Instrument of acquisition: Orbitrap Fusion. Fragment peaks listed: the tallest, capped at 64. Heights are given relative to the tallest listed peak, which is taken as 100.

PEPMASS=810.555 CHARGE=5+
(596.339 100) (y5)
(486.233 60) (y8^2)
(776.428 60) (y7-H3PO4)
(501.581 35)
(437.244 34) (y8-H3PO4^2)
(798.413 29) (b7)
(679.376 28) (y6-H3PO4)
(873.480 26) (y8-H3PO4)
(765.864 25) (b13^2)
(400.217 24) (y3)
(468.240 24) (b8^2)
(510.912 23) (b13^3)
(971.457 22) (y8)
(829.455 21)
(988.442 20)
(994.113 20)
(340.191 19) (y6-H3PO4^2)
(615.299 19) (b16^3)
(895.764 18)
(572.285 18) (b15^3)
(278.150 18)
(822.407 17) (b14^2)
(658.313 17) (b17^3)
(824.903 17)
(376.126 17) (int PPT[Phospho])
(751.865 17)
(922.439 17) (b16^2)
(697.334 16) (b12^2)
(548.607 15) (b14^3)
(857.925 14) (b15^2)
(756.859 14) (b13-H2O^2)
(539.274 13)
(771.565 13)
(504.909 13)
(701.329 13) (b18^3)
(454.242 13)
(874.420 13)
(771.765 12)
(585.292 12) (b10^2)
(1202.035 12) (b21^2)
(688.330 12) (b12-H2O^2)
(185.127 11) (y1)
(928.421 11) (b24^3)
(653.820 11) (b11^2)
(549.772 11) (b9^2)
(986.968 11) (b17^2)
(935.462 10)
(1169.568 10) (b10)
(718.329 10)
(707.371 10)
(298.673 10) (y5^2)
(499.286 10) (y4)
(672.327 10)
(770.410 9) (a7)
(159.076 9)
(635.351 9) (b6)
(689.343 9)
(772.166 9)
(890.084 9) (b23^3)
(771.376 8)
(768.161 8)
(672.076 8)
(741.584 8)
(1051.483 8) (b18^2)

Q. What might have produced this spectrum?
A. NR[Label:13C(6)15N(4)]PGLSYHYAHSHLAEEEGEDK[Label:13C(6)15N(2)]EDS[Phospho]QPPT[Phospho]PVSQR[Label:13C(6)15N(4)]
ID confidence: almost certain, 99%
Other possibilities: none in contention